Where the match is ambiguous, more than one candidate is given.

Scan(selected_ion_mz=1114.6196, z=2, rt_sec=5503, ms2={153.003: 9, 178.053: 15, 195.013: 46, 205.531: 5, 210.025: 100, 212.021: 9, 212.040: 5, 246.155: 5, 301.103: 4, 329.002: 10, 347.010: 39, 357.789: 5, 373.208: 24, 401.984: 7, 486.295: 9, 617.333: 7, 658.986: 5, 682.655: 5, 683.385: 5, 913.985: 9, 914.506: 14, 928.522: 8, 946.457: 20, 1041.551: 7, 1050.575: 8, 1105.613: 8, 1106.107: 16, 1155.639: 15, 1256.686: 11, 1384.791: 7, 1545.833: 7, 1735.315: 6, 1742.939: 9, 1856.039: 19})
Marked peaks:
mz,ion
373.208,y3
486.295,y4
617.333,y5
1155.639,b11
1256.686,b12
1384.791,b13
1742.939,b17
1856.039,b18
928.522,b18^2+
1041.551,b20^2+
1105.613,prec-H2O^2+
1106.107,prec-NH3^2+
Peptide matches:
  VLVERSAAETVTKGGIMLPEK - 90%
Modifications: none
Cleavages seen: 7 of 20
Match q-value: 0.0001
Order not shown by the fragments: V1-V11, G14-I16, P19-E20

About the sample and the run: The study covers Homo sapiens and Mus musculus. For digestion, trypsin was used. Recorded on Q Exactive.